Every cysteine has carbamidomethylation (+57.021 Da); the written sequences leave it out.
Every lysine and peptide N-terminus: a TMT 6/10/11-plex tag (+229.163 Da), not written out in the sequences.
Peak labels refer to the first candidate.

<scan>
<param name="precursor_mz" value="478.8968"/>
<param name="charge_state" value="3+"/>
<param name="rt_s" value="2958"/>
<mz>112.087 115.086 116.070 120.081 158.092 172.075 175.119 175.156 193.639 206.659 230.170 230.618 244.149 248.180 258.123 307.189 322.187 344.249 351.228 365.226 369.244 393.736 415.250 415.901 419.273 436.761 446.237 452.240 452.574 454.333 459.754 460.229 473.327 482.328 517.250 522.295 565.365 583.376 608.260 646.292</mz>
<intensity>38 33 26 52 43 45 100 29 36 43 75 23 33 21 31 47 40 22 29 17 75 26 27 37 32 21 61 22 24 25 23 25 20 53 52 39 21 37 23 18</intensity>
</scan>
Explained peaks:
ion	m/z
y1	175.119
y2	322.187
b1(2+)	193.639
b4(2+)	365.226
b5(2+)	393.736
y1-17	158.092
y5-98	608.260
b2-17	482.328
b3-17	583.376
precursor-98(3+)	446.237
immonium R-17	112.087
immonium F	120.081
cleaved tag	230.170
Candidates:
1. RLTEGCS(+79.97)FR (99%)
Modified residues: phosphorylation on S7; Molecular formula: C54[13C]4H97N17[15N]O20PS; Neutral mass: 1433.669 Da; Termini: one end was not made by the enzyme

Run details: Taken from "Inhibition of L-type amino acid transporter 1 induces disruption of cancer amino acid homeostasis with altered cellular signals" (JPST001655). Sampled organism(s): Homo sapiens. Experimental condition: material: biliary tract cancer cells; strain: KKU-100; time: 15 min; extract: Fe(III)-IMAC phosphopeptide enrichment. Digested with trypsin. Analysis was carried out on Q Exactive.